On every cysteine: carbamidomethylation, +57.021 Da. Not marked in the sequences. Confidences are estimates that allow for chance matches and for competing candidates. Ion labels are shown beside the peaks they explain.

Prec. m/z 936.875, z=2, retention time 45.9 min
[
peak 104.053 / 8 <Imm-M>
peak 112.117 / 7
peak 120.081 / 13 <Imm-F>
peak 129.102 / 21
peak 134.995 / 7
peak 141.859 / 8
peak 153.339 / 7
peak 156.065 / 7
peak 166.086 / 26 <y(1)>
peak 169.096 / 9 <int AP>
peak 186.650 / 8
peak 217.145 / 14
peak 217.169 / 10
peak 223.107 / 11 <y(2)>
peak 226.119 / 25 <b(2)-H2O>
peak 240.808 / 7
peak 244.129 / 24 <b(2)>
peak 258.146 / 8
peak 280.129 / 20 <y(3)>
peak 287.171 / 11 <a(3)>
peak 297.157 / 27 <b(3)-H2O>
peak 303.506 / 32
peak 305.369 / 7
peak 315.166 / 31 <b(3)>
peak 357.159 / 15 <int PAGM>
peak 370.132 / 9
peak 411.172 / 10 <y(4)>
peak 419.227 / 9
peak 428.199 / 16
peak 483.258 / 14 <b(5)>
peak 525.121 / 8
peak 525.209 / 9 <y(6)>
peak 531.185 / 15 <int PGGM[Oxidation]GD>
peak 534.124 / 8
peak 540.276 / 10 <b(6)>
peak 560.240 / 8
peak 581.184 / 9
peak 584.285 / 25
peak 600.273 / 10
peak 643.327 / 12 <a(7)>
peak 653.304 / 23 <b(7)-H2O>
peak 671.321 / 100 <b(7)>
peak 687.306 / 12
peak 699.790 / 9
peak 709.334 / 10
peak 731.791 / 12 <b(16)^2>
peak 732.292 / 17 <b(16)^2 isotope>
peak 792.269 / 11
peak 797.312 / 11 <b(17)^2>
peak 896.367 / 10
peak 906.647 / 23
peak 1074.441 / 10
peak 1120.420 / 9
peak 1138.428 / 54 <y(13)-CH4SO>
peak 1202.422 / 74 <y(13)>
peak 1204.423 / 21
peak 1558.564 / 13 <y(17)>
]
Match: DKAPAGMPGGM[Oxidation]GDM[Oxidation]GGMGGF
Match probability: 95%
Mods: oxidation on M11 and oxidation on M14; Formula: C75H117N21O27S4; Share of listed intensity explained: 62%; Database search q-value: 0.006; Protein match: Chaperonin GroEL (groL, A0ABT6TC91); Position in protein: 525-544; Neutral mass: 1871.735 Da; Order not shown by the fragments: D1-K2, P4-A5, P8-M14

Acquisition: Biological source: Cohnella sp. The sample: strain: 56 VKM B-36720; genome: JAZDQE000000000; material: culture supernatant (secretome); extract: in-gel tryptic digest. Peptides were generated by digestion with trypsin. Instrument: Q Exactive HF (fragmentation by HCD).